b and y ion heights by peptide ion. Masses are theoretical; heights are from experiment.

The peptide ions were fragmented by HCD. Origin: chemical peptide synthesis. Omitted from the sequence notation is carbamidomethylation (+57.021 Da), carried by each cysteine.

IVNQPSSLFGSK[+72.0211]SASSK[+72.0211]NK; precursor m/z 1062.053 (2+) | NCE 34
147.113 194 y1+
213.160 838 b2+
261.156 400 y2+
327.203 566 b3+
461.272 356 y3+
548.304 323 y4+
635.336 429 y5+
706.373 484 y6+
793.405 671 y7+
1080.553 334 y9+
1137.575 999 y10+
1284.643 686 y11+
1397.727 240 y12+
1484.759 239 y13+
1668.844 942 y15+

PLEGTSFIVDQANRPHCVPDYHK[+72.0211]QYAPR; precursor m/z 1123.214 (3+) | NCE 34
175.119 236 y1+
211.144 719 b2+
272.172 317 y2+
340.187 355 b3+
343.209 94 y3+
397.208 112 b4+
498.256 71 b5+
506.272 91 y4+
585.288 54 b6+
634.331 83 y5+
834.447 119 y6+
971.506 82 y7+
1134.569 999 y8+
1346.649 429 y10+
1445.717 60 y11+
1514.728 50 y25++

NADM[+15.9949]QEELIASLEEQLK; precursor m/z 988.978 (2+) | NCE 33
147.113 259 y1+
186.087 463 b2+
260.197 233 y2+
301.114 321 b3+
388.255 303 y3+
448.150 182 b4+
517.298 497 y4+
646.341 262 y5+
759.425 181 y6+
846.457 604 y7+
917.494 999 y8+
947.378 146 b8+
1030.578 599 y9+
1143.662 177 y10+
1272.705 235 y11+
1401.747 197 y12+

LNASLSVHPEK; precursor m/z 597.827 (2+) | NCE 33
147.113 181 y1+
228.134 999 b2+
276.155 72 y2+
299.171 261 b3+
373.208 723 y3+
386.203 32 b4+
405.229 35 y7++
448.745 32 y8++
484.264 45 y9++
510.267 242 y4+
541.285 52 y10++
609.336 113 y5+
696.367 576 y6+
809.452 473 y7+
822.447 38 b8+
896.484 721 y8+
967.521 865 y9+
1081.564 273 y10+

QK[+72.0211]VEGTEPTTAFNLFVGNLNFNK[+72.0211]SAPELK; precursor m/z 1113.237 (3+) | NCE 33
147.113 68 y1+
260.197 268 y2+
329.182 259 b2+
389.239 35 y3+
428.250 153 b3+
471.232 15 b8++
486.292 999 y4+
521.756 16 b9++
557.293 64 b4+
557.329 213 y5+
572.280 35 b10++
607.799 52 b11++
614.314 19 b5+
644.361 315 y6+
681.333 40 b12++
715.362 77 b6+
794.896 163 b14++
844.405 412 b7+
844.477 97 y7+
958.520 193 y8+
1042.505 59 b9+
1105.589 170 y9+
1143.553 86 b10+
1214.590 98 b11+
1219.632 342 y10+
1332.716 102 y11+
1361.658 26 b12+
1446.759 99 y12+
1475.701 36 b13+
1503.780 477 y13+
1588.785 29 b14+
1602.849 156 y14+
1749.917 76 y15+

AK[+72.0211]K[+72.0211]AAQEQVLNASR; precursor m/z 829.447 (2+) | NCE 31
175.119 545 y1+
262.151 129 y2+
272.160 842 b2+
333.188 241 y3+
447.231 181 y4+
472.277 999 b3+
500.259 149 b8++
543.314 233 b4+
560.315 337 y5+
614.351 177 b5+
659.383 174 y6+
742.409 32 b6+
787.442 128 y7+
871.452 65 b7+
916.485 445 y8+
1044.543 269 y9+
1098.579 61 b9+
1115.580 407 y10+
1186.617 628 y11+
1386.734 228 y12+